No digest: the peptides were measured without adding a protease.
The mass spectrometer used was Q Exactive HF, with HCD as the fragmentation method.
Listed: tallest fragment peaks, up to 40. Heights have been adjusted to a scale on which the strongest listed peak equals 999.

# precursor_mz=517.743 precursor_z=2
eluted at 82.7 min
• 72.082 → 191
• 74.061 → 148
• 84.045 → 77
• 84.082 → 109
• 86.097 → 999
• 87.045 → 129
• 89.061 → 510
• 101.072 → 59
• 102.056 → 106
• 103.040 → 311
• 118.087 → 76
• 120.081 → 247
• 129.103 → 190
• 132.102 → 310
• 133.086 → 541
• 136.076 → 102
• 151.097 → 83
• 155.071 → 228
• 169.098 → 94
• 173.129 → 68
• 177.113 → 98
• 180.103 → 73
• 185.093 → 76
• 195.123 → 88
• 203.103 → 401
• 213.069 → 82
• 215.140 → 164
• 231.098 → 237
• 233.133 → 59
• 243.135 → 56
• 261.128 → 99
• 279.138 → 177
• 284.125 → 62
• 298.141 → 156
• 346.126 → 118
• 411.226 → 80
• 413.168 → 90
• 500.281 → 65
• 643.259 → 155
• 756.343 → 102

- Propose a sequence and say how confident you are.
  TEDPAELM(+15.99)L
Estimated probability: 0.99
Next best: -

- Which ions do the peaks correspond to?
  m/z 74.061: a1
m/z 84.045: E-H2O immonium
m/z 86.097: L/I immonium
m/z 102.056: E immonium
m/z 132.102: y1
m/z 203.103: a2
m/z 215.140: y2-CH4SO
m/z 231.098: b2
m/z 261.128: y2-H2O
m/z 279.138: y2
m/z 284.125: internal-DPA
m/z 298.141: internal-PAE
m/z 346.126: b3
m/z 411.226: internal-PAEL
m/z 413.168: internal-EDPA
m/z 643.259: b6
m/z 756.343: b7